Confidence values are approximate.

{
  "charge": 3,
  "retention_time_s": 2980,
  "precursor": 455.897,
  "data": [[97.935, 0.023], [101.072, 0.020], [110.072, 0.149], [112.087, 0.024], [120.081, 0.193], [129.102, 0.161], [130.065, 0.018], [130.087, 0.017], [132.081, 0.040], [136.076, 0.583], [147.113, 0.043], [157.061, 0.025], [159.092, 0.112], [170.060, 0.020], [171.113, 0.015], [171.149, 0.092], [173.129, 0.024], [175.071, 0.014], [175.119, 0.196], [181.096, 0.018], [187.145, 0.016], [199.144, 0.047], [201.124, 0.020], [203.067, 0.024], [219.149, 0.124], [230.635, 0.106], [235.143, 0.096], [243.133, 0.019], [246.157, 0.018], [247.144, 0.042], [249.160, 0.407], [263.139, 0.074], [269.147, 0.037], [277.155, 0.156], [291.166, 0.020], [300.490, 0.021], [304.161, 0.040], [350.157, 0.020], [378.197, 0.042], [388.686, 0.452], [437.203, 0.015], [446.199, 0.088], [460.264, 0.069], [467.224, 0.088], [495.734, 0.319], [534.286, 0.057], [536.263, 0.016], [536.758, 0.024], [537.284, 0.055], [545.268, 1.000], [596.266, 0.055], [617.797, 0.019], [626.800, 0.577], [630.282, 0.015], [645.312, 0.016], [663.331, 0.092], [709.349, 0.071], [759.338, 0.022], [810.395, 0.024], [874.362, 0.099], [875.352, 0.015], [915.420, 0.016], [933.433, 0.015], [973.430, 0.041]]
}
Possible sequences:
1. IYVVDSNDRER, 99%
PTMs: none; Molecular formula: C57H92N18O21; Monoisotopic mass: 1364.6684 Da; Matched intensity: 72%; Bonds covered: 8 of 10; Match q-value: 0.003; Measured neutral mass: 1364.669 Da; Specificity: one end was not made by the enzyme; Order taken from the database: S6-D8
What each peak is:
545.268: y9++
136.076: imm Y
626.800: y10++
388.686: y6++
249.160: a2
495.734: y8++
175.119: y1
277.155: b2
230.635: y3++
874.362: y7-NH3
235.143: int YV-CO
171.149: int VV-CO
446.199: y7++
263.139: int YV
460.264: y3
199.144: int VV
973.430: y8-NH3
304.161: y2
203.067: int DS
112.087: imm R-NH3
536.758: y9-NH3++
759.338: y6-NH3
617.797: y10-H2O++
536.263: y9-H2O++
175.071: int DS-CO

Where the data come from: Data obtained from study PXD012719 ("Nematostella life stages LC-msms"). The biological source of the sample is Nematostella vectensis. Digestion was done with trypsin. Measured on Q Exactive (HCD).